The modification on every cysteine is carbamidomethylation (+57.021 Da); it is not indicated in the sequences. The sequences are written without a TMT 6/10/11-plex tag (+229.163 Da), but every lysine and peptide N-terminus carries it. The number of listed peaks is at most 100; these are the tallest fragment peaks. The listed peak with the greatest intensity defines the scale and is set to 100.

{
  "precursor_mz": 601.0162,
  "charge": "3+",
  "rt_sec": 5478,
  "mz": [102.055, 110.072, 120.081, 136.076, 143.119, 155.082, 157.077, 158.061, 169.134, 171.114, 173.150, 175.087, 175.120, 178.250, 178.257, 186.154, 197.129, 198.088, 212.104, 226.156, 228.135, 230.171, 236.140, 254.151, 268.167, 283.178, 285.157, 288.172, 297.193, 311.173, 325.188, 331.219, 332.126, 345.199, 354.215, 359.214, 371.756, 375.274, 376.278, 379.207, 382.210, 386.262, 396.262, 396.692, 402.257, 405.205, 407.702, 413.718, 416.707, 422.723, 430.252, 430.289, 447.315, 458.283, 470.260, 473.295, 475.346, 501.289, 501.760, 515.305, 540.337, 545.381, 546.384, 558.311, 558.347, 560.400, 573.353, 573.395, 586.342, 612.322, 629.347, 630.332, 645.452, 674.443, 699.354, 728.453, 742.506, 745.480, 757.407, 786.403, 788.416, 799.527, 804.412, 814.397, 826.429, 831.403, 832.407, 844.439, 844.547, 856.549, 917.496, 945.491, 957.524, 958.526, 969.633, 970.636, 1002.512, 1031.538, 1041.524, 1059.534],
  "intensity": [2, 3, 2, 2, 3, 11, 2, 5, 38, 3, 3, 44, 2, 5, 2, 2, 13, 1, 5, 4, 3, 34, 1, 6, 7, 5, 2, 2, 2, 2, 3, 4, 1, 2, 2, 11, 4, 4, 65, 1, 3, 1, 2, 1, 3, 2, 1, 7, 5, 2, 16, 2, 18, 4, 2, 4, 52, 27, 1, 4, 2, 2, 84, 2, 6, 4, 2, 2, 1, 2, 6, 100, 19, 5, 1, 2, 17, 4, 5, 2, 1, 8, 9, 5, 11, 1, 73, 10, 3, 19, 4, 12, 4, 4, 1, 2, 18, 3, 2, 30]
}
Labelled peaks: 376.28 [y1+], 475.35 [y2+], 546.38 [y3+], 645.45 [y4+], 742.51 [y5+], 371.76 [y5++], 799.53 [y6+], 856.55 [y7+], 969.63 [y8+], 359.21 [b1+], 430.25 [b2+], 501.29 [b3+], 630.33 [b4+], 832.41 [b5+], 945.49 [b6+], 1002.51 [b7+], 1059.53 [b8+], 612.32 [b4-H2O+], 814.40 [b5-H2O+], 1041.52 [b8-H2O+], 331.22 [a1+], 402.26 [a2+], 473.30 [a3+], 804.41 [a5+], 917.50 [a6+], 1031.54 [a8+], 143.12 [internal IG-CO], 155.08 [internal GP], 169.13 [internal PV-CO], 171.11 [internal IG], 197.13 [internal PV], 212.10 [internal GGP], 228.14 [internal IGG], 254.15 [internal GPV], 268.17 [internal PVA], 311.17 [internal GGPV], 325.19 [internal IGGP], 332.13 [internal EW(ox)], 102.06 [immonium E], 230.17 [tag ion], 970.64 [y8+ M+1]
Putative peptide: EAAEW(ox)IGGPVAVK (90%)
PTMs: oxidation on W5 | Error: +4.5 ppm | Explained intensity: 75% | Bond coverage: 12 of 12 | From protein: Succinate--CoA ligase (ADP-forming) (Dhaf_3089, B8G051) | Position in protein: 34-46 | Taxon: Desulfitobacterium hafniense | Residues whose order the peaks leave open: none

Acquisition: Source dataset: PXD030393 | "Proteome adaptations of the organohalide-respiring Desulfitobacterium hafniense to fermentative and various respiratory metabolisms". Sample species: Desulfitobacterium hafniense DCB-2. Sample conditions: strain: DCB-2; material: cells; extract: OFF-Gel peptide fraction; fraction: 02. Peptides were produced with trypsin as the protease. Note that the data were acquired on Orbitrap Fusion Lumos with HCD fragmentation.